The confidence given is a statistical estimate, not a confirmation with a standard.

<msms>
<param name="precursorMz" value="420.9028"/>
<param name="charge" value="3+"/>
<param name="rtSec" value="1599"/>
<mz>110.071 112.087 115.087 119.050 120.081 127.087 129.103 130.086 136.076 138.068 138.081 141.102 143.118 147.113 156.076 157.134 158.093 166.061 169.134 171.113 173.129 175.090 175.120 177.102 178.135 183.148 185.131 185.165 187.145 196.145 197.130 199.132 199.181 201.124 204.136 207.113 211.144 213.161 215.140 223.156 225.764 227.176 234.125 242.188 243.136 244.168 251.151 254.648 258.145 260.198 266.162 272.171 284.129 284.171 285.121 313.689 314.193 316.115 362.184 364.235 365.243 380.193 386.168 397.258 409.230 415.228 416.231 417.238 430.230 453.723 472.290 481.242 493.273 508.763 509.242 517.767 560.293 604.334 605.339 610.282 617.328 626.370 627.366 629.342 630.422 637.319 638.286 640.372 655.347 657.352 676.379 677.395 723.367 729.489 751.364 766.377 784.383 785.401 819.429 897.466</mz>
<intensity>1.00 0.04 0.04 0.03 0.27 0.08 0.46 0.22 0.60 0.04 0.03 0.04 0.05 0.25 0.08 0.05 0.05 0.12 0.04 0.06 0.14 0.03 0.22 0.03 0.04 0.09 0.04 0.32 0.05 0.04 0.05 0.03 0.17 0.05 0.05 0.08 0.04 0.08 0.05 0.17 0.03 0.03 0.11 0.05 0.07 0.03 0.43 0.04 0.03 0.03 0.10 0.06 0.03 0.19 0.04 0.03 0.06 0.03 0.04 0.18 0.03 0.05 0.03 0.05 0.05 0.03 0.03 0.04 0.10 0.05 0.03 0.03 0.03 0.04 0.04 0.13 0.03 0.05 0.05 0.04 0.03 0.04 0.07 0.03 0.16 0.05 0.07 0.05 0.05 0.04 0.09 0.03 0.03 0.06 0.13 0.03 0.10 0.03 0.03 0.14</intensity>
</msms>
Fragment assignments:
ion	m/z
y1	147.113
y2	284.171
y3	397.258
y3^2	199.132
y5	655.347
y6	784.383
y7	897.466
y8^2	517.767
b2	227.176
b3	364.235
y1-18	129.103
y1-17	130.086
y2-18	266.162
y4-18^2	254.648
y6-18	766.377
y8-18^2	508.763
a2	199.181
parent-17^3	415.228
internal HLE-18	362.184
internal HLE	380.193
immonium H	110.071
Top hit: LLHLEEELHK, probability 99%
Error: -0.6 ppm
Share of listed intensity explained: 37%
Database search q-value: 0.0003
Neutral mass: 1259.687 Da

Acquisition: Digest: trypsin. Fragmentation technique: HCD.